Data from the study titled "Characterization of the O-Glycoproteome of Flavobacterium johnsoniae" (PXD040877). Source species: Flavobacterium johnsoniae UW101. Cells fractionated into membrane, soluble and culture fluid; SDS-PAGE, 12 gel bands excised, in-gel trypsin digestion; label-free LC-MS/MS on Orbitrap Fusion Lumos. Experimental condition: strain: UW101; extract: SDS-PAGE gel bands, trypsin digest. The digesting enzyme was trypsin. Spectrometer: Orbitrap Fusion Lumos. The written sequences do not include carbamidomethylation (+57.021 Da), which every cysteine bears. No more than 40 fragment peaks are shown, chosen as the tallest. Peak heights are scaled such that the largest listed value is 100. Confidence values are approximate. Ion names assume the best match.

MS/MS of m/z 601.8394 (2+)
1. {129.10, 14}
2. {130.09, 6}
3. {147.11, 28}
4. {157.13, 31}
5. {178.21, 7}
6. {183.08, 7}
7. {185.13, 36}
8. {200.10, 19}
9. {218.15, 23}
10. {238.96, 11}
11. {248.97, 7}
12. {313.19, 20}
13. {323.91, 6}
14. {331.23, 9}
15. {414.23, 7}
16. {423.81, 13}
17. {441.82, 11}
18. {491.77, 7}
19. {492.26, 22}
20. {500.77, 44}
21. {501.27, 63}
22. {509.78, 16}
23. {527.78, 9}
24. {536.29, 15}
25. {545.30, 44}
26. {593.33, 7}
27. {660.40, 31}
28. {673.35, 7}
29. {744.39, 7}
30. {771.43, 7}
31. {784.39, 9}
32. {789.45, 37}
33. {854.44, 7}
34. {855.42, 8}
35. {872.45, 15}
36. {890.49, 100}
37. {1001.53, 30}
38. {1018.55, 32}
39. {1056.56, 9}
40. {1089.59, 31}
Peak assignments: 147.11 y1, 218.15 y2, 331.23 y3, 660.40 y6, 789.45 y7, 890.49 y8, 1018.55 y9, 509.78 y9 2+, 1089.59 y10, 545.30 y10 2+, 185.13 b2, 313.19 b3, 414.23 b4, 872.45 b8, 1056.56 b10, 129.10 y1-H2O, 130.09 y1-NH3, 771.43 y7-H2O, 1001.53 y9-NH3, 500.77 y9-H2O 2+, 501.27 y9-NH3 2+, 536.29 y10-H2O 2+, 854.44 b8-H2O, 855.42 b8-NH3, 157.13 a2, 200.10 int AQ
Peptide matches:
#1 IAQTESNKLAK (prob. 99%)
Monoisotopic mass: 1201.6667 Da
Error: -2.0 ppm
Bonds covered: 8 of 10
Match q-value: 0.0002
Protein match: ATPase AAA-2 domain protein (Fjoh_2583, A5FGR7)
Location: 521-531